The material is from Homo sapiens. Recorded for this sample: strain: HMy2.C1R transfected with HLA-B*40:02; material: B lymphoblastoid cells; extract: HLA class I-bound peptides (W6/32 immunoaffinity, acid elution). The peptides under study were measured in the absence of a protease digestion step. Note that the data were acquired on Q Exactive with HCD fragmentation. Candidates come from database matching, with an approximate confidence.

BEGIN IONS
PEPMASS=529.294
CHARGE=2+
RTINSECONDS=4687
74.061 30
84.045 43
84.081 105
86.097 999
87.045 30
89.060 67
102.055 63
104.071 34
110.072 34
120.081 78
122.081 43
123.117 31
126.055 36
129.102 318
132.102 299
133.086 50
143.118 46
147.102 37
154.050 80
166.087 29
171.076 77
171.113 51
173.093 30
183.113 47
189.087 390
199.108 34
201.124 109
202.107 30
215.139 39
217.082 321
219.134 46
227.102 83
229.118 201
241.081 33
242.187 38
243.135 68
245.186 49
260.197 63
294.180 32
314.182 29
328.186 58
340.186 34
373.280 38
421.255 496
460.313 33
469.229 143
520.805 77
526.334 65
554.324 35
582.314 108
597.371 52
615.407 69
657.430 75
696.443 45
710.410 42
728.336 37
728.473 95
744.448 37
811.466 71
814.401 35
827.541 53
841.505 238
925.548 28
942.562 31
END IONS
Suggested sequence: SEPEIEIKL
Chance of being right: 99%
Modifications: none | Formula: C47H80N10O17 | Calculated mass: 1056.5703 Da | Explained intensity: 60% | Source protein: DNA (cytosine-5)-methyltransferase 1 (DNMT1, P26358) | Stretches of unproven order: S1-E2, I5-E6
Annotated peaks: E-H2O immonium = 84.045 | K-NH3 immonium = 84.081 | L/I immonium = 86.097 | E immonium = 102.055 | y1 = 132.102 | a2 = 189.087 | internal-EP-CO = 199.108 | internal-EI-CO = 215.139 | b2 = 217.082 | internal-EP = 227.102 | y2-H2O = 242.187 | internal-EI = 243.135 | y2 = 260.197 | internal-PEI = 340.186 | y3 = 373.280 | y7++ = 421.255 | internal-EPEI = 469.229 | internal-PEIEI = 582.314 | y5 = 615.407 | internal-PEIEIK = 710.410 | y6 = 744.448 | y7 = 841.505